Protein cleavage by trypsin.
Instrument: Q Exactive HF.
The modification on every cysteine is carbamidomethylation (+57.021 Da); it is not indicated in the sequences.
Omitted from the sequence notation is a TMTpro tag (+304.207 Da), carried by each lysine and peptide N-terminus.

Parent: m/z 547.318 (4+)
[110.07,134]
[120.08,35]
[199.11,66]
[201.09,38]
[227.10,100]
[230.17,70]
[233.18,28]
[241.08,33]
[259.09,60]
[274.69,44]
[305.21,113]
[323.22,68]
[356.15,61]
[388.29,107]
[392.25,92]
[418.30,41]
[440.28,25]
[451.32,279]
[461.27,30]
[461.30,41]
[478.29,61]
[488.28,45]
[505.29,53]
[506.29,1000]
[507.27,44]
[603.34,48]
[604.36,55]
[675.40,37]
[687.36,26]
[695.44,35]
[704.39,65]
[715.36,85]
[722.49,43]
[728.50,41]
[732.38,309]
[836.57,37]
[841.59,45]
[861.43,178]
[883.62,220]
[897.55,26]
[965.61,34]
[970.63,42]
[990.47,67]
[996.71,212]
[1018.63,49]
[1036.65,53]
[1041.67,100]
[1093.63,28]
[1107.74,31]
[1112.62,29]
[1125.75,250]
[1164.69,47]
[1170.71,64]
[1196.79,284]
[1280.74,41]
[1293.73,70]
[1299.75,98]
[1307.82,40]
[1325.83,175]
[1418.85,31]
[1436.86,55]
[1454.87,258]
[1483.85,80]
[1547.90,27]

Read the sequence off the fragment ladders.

With a charge of 4+, the precursor at m/z 547.318 amounts to 2185.243 Da as a neutral molecule.

From the C-terminus, the y series, with water plus one proton (19.018) as its origin:
y1 451.32: +432.30 = K(+304.21)
y2 883.62: +432.30 = K(+304.21)
y3 996.71: +113.09 = L/I
y4 1125.75: +129.04 = E
y5 1196.79: +71.04 = A
y6 1325.83: +129.04 = E
y7 1454.87: +129.04 = E
How far from the last y ion to MH+? 731.38 = residues left unassigned

b ladder, read from the N-terminal end, beginning with a proton (1.007):
b1 392.25: +391.24 = S with the terminal +304.21
b2 506.29: +114.04 = N
b3 603.34: +97.05 = P
b4 732.38: +129.04 = E
b5 861.43: +129.05 = E
b6 990.47: +129.04 = E

The matched sequence, SNPEEEAELKK, has a theoretical mass of 2185.241 Da. Note that the steps do not separate L from I.

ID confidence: firm
Marked peaks: 451.32 [y1+ +K], 883.62 [y2+ +K], 996.71 [y3+ +L], 1125.75 [y4+ +E], 1196.79 [y5+ +A], 1325.83 [y6+ +E], 1454.87 [y7+ +E], 392.25 [b1+ +S], 506.29 [b2+ +N], 603.34 [b3+ +P], 732.38 [b4+ +E], 861.43 [b5+ +E], 990.47 [b6+ +E], 1107.74 [y4-H2O+], 1307.82 [y6-H2O+], 1436.86 [y7-H2O+], 488.28 [b2-H2O+], 715.36 [b4-NH3+], 478.29 [a2+], 704.39 [a4+], 1093.63 [parent++], 199.11 [PE-CO internal], 201.09 [EA internal], 227.10 [PE internal], 241.08 [EE-H2O internal], 259.09 [EE internal], 356.15 [PEE internal], 305.21 [whole tag]